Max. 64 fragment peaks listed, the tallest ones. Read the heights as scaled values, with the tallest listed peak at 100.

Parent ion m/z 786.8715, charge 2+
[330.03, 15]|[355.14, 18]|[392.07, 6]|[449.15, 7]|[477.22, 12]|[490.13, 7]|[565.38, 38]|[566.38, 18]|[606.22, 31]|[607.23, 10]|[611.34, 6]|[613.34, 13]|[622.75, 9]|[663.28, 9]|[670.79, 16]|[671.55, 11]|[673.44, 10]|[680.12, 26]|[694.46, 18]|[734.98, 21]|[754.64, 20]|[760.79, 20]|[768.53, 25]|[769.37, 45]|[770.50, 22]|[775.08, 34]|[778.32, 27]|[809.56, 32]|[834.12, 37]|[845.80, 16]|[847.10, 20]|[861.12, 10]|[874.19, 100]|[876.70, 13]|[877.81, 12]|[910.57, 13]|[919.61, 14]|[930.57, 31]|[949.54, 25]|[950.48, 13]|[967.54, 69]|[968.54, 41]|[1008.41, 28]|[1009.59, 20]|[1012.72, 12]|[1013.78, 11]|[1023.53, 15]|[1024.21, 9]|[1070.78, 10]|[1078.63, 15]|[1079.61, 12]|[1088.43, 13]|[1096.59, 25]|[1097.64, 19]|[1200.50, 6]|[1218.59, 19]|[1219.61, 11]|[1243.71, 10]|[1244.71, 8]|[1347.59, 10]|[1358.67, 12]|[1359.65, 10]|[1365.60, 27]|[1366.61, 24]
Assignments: y(3) +FGK(+4.03) 355.14, y(5) +PI 565.38, y(6) +E 694.46, y(7) +D 809.56, y(8) +T 910.57, y(9) +G 967.54, y(10) +E 1096.59, y(11) +F 1243.71, y(12) +D 1358.67, y(12)^2 680.12, b(3) +DVD 330.03, b(4) +F 477.22, b(5) +E 606.22, b(6) +G 663.28, b(9) +TDE 1008.41, b(11) +PI 1218.59, b(12) +F 1365.60, y(9)-H2O 949.54, b(11)-H2O 1200.50, b(12)-H2O 1347.59, a(4) 449.15, y(5) M+1 566.38, b(5) M+1 607.23, y(9) M+1 968.54, b(9) M+1 1009.59, y(10) M+1 1097.64, b(11) M+1 1219.61, y(11) M+1 1244.71, y(12) M+1 1359.65, b(12) M+1 1366.61
Putative peptide: DVDFEGTDEPIFGK(+4.03)
P(correct): 99%
Formula: C70H97[2H]4N15O26
Calculated monoisotopic mass: 1571.7293 Da
Intensity explained: 48%
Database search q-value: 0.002
Protein match: Exosome RNA helicase MTR4 (MTREX, P42285)
Species: Homo sapiens
Measured neutral mass: 1571.728 Da

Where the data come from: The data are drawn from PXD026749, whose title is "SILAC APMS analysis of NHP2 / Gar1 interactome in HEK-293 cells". Sample: Homo sapiens. Experimental condition: strain: HEK293 Flp-In T-REx; material: GFP-Trap immunoprecipitate from whole-cell extract; treatment: doxycycline induction of GFP-tagged bait; time: 3 h induction; extract: SDS-PAGE gel slices, in-gel trypsin digest; mixed silac conditions: parental control cells (light), GFP-NHP2 (medium), GFP-GAR1 (heavy). Digestion was done with trypsin. The experiment used LTQ Orbitrap Elite as its mass spectrometer. Fragment tolerance: 0.5 m/z.